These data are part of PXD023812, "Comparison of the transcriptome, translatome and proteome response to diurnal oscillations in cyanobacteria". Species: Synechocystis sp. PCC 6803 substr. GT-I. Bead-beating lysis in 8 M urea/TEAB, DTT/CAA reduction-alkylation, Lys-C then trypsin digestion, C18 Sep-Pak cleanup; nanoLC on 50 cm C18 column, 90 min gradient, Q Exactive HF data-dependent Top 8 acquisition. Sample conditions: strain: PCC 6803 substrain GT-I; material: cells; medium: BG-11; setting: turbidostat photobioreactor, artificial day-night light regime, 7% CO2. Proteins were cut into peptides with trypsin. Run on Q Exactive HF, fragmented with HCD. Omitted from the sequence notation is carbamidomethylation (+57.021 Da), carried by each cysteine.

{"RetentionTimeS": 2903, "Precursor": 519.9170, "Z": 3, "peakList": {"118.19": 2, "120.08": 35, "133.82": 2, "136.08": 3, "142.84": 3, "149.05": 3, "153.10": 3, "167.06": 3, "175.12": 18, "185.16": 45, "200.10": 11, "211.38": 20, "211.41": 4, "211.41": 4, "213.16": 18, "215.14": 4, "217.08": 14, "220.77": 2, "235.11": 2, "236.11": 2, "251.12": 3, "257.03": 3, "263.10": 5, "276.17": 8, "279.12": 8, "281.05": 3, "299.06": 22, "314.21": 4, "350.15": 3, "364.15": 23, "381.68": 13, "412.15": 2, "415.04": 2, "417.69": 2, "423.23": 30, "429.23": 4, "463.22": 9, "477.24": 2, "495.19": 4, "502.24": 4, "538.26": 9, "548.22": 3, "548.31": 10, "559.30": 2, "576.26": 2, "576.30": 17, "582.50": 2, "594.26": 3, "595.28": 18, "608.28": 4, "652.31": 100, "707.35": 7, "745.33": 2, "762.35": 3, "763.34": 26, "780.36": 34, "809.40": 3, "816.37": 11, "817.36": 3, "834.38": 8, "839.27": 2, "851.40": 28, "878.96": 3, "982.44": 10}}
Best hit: VITDFMAQGGDFTR
P(correct): 99%
Formula: C68H104N18O22S
Calculated mass: 1556.7293 Da
Error: -0.1 ppm
Explained intensity: 79%
Bonds covered: 12 of 13
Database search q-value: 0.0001
Protein: Peptidyl-prolyl cis-trans isomerase slr1251 (slr1251, P73789)
Location: 62-75
Protein's organism: Synechocystis sp.
Precursor neutral mass: 1556.729 Da
Assigned peaks:
ion	m/z
y1	175.12
y2	276.17
y3	423.23
y4	538.26
y5	595.28
y6	652.31
y7	780.36
y8	851.40
y9	982.44
b2	213.16
b3	314.21
b4	429.23
b5	576.30
b6	707.35
y7-H2O	762.35
y7-NH3	763.34
y7-H2O²⁺	381.68
y8-NH3	834.38
y8-NH3²⁺	417.69
a2	185.16
a5	548.31
AQ internal	200.10
IT internal	215.14
TD internal	217.08
DF-CO internal	235.11
FM-CO internal	251.12
DF internal	263.10
FM internal	279.12
FMA internal	350.15
TDF internal	364.15
ITDF internal	477.24
TDFM internal	495.19
imm. F	120.08